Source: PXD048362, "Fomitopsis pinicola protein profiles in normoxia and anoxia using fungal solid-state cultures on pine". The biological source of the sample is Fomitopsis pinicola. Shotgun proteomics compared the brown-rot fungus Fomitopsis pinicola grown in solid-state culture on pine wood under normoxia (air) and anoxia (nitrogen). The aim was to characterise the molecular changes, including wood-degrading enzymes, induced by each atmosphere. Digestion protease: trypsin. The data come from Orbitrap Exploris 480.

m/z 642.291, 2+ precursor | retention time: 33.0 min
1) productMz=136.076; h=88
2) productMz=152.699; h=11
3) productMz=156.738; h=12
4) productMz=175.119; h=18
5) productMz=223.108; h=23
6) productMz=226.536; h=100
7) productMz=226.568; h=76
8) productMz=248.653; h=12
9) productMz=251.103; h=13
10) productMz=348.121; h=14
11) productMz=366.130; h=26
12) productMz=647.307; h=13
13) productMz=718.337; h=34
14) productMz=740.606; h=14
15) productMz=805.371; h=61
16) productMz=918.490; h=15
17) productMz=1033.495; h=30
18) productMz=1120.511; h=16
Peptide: YSDLSAEDVER [99%]
PTMs: none
Explained intensity: 53%
Bonds covered: 7 of 10
Annotation: 136.076 = Imm-Y | 175.119 = y1+ | 223.108 = a2+ | 251.103 = b2+ | 348.121 = b3-H2O+ | 366.130 = b3+ | 647.307 = y5+ | 718.337 = y6+ | 805.371 = y7+ | 1120.511 = y10+